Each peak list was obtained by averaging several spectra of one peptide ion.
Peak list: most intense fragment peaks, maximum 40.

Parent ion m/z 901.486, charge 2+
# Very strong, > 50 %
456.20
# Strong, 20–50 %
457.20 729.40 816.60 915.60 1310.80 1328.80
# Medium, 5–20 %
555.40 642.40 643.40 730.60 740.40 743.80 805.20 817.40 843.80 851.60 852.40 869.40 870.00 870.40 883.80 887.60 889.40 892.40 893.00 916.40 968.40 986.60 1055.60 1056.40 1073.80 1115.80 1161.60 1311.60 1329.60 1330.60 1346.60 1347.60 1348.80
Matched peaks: 456.20 is y4; 457.20 is y4 13C; 555.40 is y5; 642.40 is y6; 643.40 is y6 13C; 729.40 is y7; 730.60 is y7 13C; 816.60 is y8; 817.40 is y8 13C; 869.40 is b9-H2O; 887.60 is b9; 892.40 is prec-H2O++; 915.60 is y9; 916.40 is y9 13C; 968.40 is b10-H2O; 986.60 is b10; 1055.60 is b11-H2O; 1073.80 is b11; 1115.80 is y11; 1328.80 is b14-H2O; 1346.60 is b14; 1347.60 is b14 13C
Peptide call: ESVVSGQTVVSSSVPIAR [fairly high, 90%]
Calculated mass: 1800.9581 Da | Matched intensity: 70% | Bond coverage: 7 of 17

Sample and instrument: Organism of origin: Danio rerio. Fragmentation was carried out by CID. Fragment masses are of low resolution, good to about 0.5 m/z.